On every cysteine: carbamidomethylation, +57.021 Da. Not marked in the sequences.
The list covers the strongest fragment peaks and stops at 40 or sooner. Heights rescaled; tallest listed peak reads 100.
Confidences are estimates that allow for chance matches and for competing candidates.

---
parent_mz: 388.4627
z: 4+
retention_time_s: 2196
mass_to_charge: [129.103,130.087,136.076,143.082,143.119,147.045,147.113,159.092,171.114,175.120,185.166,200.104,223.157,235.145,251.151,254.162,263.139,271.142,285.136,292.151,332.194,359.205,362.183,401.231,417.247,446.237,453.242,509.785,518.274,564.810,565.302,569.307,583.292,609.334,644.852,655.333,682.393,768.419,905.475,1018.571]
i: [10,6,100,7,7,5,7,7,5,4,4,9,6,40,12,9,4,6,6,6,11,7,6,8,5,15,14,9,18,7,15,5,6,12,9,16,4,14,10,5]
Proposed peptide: YVAAQLHLHWGQK (0.99)
Monoisotopic mass: 1549.8154 Da | Share of listed intensity explained: 78% | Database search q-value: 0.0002 | Protein's organism: Homo sapiens | Order taken from the database: Y1-V2, A4-Q5, G11-Q12
Peak assignments: y1-H2O 129.10, y1-NH3 130.09, immonium Y 136.08, int AA 143.08, int VA-CO 143.12, y1 147.11, immonium W 159.09, int VA 171.11, int AQ 200.10, int LH-CO 223.16, a2 235.15, int LH 251.15, b2 263.14, int AAQ 271.14, y3 332.19, y7++ 453.24, y8++ 509.79, y4 518.27, y9-NH3++ 565.30, y10++ 609.33, y11++ 644.85, y5 655.33, y6 768.42, y7 905.48, y8 1018.57

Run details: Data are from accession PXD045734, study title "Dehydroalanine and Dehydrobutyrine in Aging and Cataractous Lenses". The sample under study is from Homo sapiens. Conditions of this sample: material: lens fiber cells; extract: urea-insoluble fraction; lens region: outer nucleus. enzyme=trypsin. The peptide ions were fragmented by HCD; the mass spectrometer was Q Exactive.